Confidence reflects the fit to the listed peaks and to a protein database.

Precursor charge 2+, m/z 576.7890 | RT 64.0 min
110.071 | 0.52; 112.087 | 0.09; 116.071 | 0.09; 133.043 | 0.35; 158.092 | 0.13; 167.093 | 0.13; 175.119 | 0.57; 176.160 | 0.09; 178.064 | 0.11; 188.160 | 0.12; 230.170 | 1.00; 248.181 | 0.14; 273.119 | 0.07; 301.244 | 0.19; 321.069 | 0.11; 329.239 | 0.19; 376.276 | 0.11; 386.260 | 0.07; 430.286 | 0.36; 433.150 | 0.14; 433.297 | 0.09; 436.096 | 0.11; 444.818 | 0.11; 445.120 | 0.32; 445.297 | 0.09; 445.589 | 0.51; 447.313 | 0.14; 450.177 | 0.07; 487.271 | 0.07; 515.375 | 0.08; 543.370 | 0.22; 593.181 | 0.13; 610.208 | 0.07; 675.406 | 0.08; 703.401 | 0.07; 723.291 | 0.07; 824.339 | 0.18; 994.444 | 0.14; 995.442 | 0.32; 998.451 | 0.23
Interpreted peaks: 175.119 y1+ +R, 450.177 y3+ +C(cam)D, 610.208 y4+ +C(cam), 723.291 y5+ +L, 824.339 y6+ +T, 329.239 b1+ +(tmt)-V, 430.286 b2+ +T, 543.370 b3+ +L, 703.401 b4+ +C(cam), 158.092 y1-NH3+, 273.119 y2-NH3+, 433.150 y3-NH3+, 593.181 y4-NH3+, 301.244 a1+, 515.375 a3+, 675.406 a4+, 436.096 internal C(cam)C(cam)D, 112.087 immonium R-NH3, 133.043 immonium C(cam), 230.170 whole tag
Plausible peptides:
1. (tmt)-VTLC(cam)C(cam)DR (99%)
Molecular formula: C43[13C]4H82N13[15N]O15S2; Calculated mass: 1151.5630 Da; Precursor error: +0.4 ppm; Intensity explained: 54%; Backbone bonds with an ion: 5 of 6; From protein: Prostate and testis expressed protein 4 (PATE4, P0C8F1); Protein positions: 86-92; Species: Homo sapiens

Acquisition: The sample derives from Homo sapiens. Cell-free seminal plasma; reduction with TCEP, alkylation with IAA, acetone precipitation, trypsin digestion; TMT 10-plex labelling, C18 clean-up; nano-LC C18 320 min gradient on LTQ-Orbitrap Velos, positive mode, top-50 HCD MS2. Recorded for this sample: material: seminal plasma. For digestion, trypsin was used. Which instrument and fragmentation? LTQ Orbitrap Velos and HCD.